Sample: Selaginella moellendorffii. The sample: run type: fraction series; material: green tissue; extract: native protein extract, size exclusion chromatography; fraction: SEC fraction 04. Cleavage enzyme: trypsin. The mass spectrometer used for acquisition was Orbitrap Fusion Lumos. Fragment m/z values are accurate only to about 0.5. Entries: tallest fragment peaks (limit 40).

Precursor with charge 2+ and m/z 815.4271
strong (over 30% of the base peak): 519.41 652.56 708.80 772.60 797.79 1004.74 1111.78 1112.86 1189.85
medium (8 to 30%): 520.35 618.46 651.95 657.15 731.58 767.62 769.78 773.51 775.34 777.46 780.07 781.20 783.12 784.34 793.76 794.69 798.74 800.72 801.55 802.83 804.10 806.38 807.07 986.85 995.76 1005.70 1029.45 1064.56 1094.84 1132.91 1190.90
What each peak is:
m/z 519.41: y5
m/z 618.46: y6 +V
m/z 731.58: y7 +L
m/z 1004.74: y10 +GDT
m/z 1132.91: y11 +Q
m/z 1189.85: y12 +G
m/z 651.95: y13++ +L
m/z 708.80: y14++ +I
m/z 1111.78: b11
m/z 995.76: b10-NH3
m/z 1094.84: b11-NH3
m/z 520.35: y5 isotope
m/z 1005.70: y10 isotope
m/z 1190.90: y12 isotope
Potential peptides:
#1 DVILGQGDTLVGEASR | confident, 99%
Mods: none
Monoisotopic mass: 1628.8370 Da
Mass error: +1.6 ppm
Intensity explained: 39%
Cleavages seen: 8 of 15
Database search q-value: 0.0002